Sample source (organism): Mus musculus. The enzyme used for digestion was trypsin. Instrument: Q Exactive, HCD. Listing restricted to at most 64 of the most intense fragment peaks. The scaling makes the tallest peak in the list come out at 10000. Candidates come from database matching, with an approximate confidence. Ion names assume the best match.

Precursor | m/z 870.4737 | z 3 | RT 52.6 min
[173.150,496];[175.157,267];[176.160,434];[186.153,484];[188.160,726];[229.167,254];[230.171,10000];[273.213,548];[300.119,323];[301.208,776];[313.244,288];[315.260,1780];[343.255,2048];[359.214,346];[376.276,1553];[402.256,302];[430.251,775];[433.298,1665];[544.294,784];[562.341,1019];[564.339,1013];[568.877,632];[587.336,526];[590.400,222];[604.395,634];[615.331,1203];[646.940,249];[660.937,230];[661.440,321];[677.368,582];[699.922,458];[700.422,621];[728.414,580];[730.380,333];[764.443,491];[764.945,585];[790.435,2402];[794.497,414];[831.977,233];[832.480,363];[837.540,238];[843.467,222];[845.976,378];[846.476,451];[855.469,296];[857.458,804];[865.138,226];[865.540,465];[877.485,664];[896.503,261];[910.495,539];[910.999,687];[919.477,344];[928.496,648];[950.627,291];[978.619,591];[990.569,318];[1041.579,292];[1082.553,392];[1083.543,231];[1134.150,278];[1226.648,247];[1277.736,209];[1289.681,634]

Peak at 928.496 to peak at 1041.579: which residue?
Here the gap is 113.083, a match for leucine or isoleucine (L/I) with its residue mass of 113.084.

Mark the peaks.
376.276 = y1, 433.298 = y2, 564.339 = y3, 790.435 = y5, 919.477 = y6, 301.208 = b1, 430.251 = b2, 544.294 = b3, 615.331 = b4, 728.414 = b5, 857.458 = b6, 928.496 = b7, 1041.579 = b8, 699.922 = b9²⁺, 764.443 = b10²⁺, 845.976 = b11²⁺, 910.495 = b12²⁺, 273.213 = a1, 402.256 = a2, 587.336 = a4, 700.422 = a5, 230.171 = tag ion, 764.945 = b10²⁺ 13C, 846.476 = b11²⁺ 13C, 910.999 = b12²⁺ 13C

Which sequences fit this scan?
  [TMT6plex]-AENAIEALK[TMT6plex]EYEPEMGK[TMT6plex], secure

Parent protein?
Sarcoplasmic/endoplasmic reticulum calcium ATPase 1 (Atp2a1, Q8R429), residues 112 to 128; number of other genes with the same peptide: 1.